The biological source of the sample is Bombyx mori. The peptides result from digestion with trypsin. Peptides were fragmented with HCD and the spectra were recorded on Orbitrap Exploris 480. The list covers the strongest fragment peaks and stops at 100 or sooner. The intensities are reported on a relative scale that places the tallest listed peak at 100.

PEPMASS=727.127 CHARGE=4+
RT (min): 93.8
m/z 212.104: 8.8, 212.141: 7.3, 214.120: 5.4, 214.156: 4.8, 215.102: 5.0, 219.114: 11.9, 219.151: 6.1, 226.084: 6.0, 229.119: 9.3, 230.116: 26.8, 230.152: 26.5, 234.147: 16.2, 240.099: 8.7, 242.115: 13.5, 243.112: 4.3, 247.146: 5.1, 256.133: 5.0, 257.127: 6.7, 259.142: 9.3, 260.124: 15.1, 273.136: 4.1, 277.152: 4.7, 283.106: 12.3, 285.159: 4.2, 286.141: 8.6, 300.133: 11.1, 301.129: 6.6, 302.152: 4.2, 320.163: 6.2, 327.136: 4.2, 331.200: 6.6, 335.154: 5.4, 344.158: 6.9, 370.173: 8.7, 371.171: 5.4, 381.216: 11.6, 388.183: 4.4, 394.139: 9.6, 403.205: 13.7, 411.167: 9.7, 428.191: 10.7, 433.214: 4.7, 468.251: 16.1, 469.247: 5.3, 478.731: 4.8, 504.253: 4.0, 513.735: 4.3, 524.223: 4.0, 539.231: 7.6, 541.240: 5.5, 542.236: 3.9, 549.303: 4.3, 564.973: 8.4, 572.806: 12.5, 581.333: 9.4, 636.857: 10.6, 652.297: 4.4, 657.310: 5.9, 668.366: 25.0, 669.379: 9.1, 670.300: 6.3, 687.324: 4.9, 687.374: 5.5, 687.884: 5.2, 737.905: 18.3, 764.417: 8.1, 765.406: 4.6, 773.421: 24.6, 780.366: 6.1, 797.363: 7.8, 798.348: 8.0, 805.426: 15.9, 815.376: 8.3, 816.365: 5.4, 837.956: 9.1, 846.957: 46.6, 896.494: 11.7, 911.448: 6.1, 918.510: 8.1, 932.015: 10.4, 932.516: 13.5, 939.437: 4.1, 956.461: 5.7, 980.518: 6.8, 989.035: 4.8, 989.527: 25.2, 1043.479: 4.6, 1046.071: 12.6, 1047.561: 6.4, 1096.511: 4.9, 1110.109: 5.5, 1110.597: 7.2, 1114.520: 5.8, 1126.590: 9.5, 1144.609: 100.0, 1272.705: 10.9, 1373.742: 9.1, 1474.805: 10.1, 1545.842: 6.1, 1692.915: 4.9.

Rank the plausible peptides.
SATQGNQQIN(deam)AVFATTKPEIHSLSFSK
Estimated confidence: very high
Other contenders: -

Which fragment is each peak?
int. TQ-18: 212.104
int. TK-18: 212.141
int. FA: 219.114
int. VF-28: 219.151
int. IN(deam): 229.119
int. TQ: 230.116
int. TK: 230.152
y2: 234.147
b3-18: 242.115
int. NQ: 243.112
int. VF: 247.146
int. QQ: 257.127
b3: 260.124
int. N(deam)AV: 286.141
int. QGN: 300.133
int. FAT-18: 302.152
int. FAT: 320.163
int. TTK: 331.200
b4-18: 370.173
int. NQQ: 371.171
y3: 381.216
b4: 388.183
int. QGNQ: 428.191
int. N(deam)AVF: 433.214
y4: 468.251
b6-18: 541.240
y15(3+): 564.973
y10(2+): 572.806
y5: 581.333
y11(2+): 636.857
y6: 668.366
y12(2+): 687.374
y13(2+): 737.905
y14-18(2+): 764.417
y14(2+): 773.421
b8-18: 797.363
b8-17: 798.348
y7: 805.426
b8: 815.376
y15-18(2+): 837.956
y15(2+): 846.957
y16(2+): 896.494
y8: 918.510
y17(2+): 932.015
y17(2+) iso1: 932.516
y18-18(2+): 980.518
y18(2+): 989.527
b10: 1043.479
y19(2+): 1046.071
y9: 1047.561
b11-18: 1096.511
y20(2+): 1110.109
b11: 1114.520
y10-18: 1126.590
y10: 1144.609
y11: 1272.705
y12: 1373.742
y13: 1474.805
y14: 1545.842
y15: 1692.915

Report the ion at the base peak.
m/z 1144.609: y10, the last 10 residues (PEIHSLSFSK), charge 1+.